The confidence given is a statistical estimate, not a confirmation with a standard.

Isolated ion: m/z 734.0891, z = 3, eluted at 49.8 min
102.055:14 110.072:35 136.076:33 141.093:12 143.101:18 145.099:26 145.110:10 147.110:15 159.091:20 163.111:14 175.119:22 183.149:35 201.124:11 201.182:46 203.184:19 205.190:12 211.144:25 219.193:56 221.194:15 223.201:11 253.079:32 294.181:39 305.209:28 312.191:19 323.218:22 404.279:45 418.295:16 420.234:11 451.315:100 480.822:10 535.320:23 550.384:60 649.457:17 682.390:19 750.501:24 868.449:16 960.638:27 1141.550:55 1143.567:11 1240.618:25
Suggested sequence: (itraq8)-VMFGEGTDVPLTVVK(itraq8)
Match confidence: 99%
Modified residues: an iTRAQ 8-plex tag on the N-terminus and an iTRAQ 8-plex tag on K15; Explained intensity: 54%; From protein: Probable arginine--tRNA ligase, cytoplasmic (C7M84_018799, A0A423SGK5); Position in protein: 369-383; Residues the ladder does not order: G4-E5, G6-D8, P10-L11
Peak labels: 451.32 (y_1+), 550.38 (y_2+), 1141.55 (b_8+), 404.28 (b_1+), 294.18 (internal-PLT-H2O), 183.15 (internal-PL-CO), 960.64 (y_6+), 211.14 (internal-PL), 1240.62 (b_9+), 750.50 (y_4+), 535.32 (b_2+), 312.19 (internal-PLT), 682.39 (b_3+), 649.46 (y_3+), 868.45 (b_5+), 102.06 (immonium E), 201.12 (internal-TV), 480.82 (y_6++)

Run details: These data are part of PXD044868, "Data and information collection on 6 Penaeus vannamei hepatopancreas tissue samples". Sample organism: Penaeus vannamei. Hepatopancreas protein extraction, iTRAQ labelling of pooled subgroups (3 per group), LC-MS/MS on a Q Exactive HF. The sample: material: hepatopancreas; treatment: white spot syndrome virus infection; time: 12 h post infection. Protein cleavage by trypsin. MS instrument: Q Exactive HF.